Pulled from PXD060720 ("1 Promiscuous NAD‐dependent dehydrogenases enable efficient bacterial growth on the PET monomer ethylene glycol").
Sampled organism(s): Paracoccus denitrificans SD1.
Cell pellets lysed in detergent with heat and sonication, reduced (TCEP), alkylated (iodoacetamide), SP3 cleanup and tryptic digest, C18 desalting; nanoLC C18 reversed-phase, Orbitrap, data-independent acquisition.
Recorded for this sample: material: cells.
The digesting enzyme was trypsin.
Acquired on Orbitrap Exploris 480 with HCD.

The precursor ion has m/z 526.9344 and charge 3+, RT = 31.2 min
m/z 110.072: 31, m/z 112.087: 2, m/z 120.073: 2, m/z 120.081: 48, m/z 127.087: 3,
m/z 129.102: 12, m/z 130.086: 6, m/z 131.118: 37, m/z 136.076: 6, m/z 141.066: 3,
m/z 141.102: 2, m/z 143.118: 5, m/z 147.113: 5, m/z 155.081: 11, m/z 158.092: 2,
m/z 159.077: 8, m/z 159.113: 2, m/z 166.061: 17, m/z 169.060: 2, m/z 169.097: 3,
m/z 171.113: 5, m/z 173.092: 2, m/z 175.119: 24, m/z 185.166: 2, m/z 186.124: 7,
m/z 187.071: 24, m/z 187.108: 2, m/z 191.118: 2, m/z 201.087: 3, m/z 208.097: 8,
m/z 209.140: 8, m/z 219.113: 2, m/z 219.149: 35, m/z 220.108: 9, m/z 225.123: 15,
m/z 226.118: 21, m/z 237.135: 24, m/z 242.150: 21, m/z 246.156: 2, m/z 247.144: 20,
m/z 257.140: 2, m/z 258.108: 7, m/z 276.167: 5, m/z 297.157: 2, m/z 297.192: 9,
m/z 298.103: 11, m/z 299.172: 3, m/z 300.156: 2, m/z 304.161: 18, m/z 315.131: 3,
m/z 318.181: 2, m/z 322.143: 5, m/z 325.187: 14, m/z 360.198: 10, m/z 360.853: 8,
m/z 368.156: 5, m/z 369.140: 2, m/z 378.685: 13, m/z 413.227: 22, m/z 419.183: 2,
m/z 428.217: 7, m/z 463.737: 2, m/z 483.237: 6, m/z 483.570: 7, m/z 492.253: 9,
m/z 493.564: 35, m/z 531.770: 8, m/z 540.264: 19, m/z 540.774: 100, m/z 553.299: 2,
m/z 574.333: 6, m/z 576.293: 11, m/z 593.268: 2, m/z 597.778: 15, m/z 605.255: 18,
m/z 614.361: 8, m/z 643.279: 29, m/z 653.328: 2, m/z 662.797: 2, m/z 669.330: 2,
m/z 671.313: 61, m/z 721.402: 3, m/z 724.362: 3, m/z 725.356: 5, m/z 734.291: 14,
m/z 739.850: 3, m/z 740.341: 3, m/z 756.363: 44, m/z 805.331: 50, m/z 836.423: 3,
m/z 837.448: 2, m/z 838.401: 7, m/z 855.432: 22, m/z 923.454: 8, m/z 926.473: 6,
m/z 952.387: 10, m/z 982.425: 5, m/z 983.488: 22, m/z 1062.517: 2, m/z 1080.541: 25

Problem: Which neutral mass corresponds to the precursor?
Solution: (m/z − 1.00728) × 3 = 1577.781 Da.

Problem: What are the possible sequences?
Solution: LQGEAPGAVLDDHTR
Match confidence: firm
Other contenders: none close

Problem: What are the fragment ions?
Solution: y1 = 175.119 | y2 = 276.167 | y3 = 413.227 | y5 = 643.279 | y5 2+ = 322.143 | y6 = 756.363 | y6 2+ = 378.685 | y7 = 855.432 | y8 = 926.473 | y8 2+ = 463.737 | y9 = 983.488 | y9 2+ = 492.253 | y10 = 1080.541 | y10 2+ = 540.774 | y11 2+ = 576.293 | y13 2+ = 669.330 | b2 = 242.150 | b3 = 299.172 | b4 = 428.217 | b7 = 653.328 | b8 = 724.362 | y1-NH3 = 158.092 | y7-NH3 = 838.401 | y10-H2O 2+ = 531.770 | b2-NH3 = 225.123 | internal APG = 226.118 | internal GEA = 258.108 | internal APGA = 297.157 | internal QGE = 315.131 | internal PGAV = 325.187 | internal PGAVLD = 553.299 | H immonium = 110.072 | R-NH3 immonium = 112.087

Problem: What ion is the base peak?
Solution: Ion: y10 2+. m/z: 540.774. Corresponds to the last 10 residues (PGAVLDDHTR), charge 2+.

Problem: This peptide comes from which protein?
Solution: Cell division protein FtsX (Pden_2016, A1B3L4), residues 156 to 170.